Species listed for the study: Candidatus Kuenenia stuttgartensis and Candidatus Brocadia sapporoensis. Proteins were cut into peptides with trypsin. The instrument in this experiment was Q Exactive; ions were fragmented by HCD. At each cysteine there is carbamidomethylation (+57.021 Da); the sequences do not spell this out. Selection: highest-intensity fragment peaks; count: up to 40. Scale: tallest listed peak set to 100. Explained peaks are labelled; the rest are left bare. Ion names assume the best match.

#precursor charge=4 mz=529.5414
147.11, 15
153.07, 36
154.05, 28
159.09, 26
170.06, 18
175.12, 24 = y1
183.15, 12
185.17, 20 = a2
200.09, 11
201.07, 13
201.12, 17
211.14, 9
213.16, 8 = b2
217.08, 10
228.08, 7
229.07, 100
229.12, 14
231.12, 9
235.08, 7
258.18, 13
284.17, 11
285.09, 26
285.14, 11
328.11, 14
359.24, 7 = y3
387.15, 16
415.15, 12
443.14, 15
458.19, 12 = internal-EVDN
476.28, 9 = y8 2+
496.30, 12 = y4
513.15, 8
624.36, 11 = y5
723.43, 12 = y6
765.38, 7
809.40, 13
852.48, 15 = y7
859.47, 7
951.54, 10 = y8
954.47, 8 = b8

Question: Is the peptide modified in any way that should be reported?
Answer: No, none to report.

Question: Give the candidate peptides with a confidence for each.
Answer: LVFHEVDNPLVEVQHALR
Match confidence: 0.99
Could also be: -

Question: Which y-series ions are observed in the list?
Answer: y1, y3, y4, y5, y6, y7 and y8.

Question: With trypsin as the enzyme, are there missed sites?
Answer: No missed sites.

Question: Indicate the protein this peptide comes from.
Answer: YfdX protein (KsCSTR_24880, A0A2C9CLM3, Kuenenia stuttgartiensis), residues 232 to 249 (shared; other genes: 1).

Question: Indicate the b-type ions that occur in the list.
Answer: b2 and b8.